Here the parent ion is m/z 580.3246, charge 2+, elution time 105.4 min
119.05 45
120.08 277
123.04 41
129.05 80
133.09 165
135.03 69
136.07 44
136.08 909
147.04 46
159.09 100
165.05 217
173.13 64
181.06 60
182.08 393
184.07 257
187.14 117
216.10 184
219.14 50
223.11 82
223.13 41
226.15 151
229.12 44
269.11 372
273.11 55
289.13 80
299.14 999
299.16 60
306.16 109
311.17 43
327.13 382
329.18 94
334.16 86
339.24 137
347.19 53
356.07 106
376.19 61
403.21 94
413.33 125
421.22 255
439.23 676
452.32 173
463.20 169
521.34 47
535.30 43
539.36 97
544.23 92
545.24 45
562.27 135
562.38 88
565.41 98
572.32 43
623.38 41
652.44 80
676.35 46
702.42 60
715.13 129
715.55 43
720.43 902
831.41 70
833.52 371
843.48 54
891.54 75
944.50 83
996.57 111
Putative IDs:
#1 YYLPKLLSY, probability 0.99
PTMs: none; Formula: C59H86N10O14; Mass error: +1.9 ppm; Explained intensity: 50%; Backbone bonds with an ion: 6 of 8; Organism: Homo sapiens; Neutral mass: 1158.635 Da
Fragment ions: immonium Y at 136.08, y1 at 182.08, int(PK) at 226.15, y2 at 269.11, a2 at 299.14, b2 at 327.13, int(LPK) at 339.24, int(LPKL) at 452.32, int(PKLLS) at 539.36, y5 at 623.38, y6-H2O at 702.42, y6 at 720.43, y7 at 833.52, b7 at 891.54, y8 at 996.57

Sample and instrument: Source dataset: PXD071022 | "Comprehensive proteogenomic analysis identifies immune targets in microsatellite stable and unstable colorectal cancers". The sample comes from Homo sapiens. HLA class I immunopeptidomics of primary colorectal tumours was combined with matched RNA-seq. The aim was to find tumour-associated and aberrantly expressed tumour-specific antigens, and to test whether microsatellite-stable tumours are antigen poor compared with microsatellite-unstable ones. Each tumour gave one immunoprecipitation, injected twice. Sample conditions: material: primary tumor tissue (colon); clinical group: gastrointestinal stromal tumor; extract: HLA class I peptides (W6/32 immunoprecipitation). These peptides were analyzed without prior protease digestion. MS instrument: Orbitrap Ascend.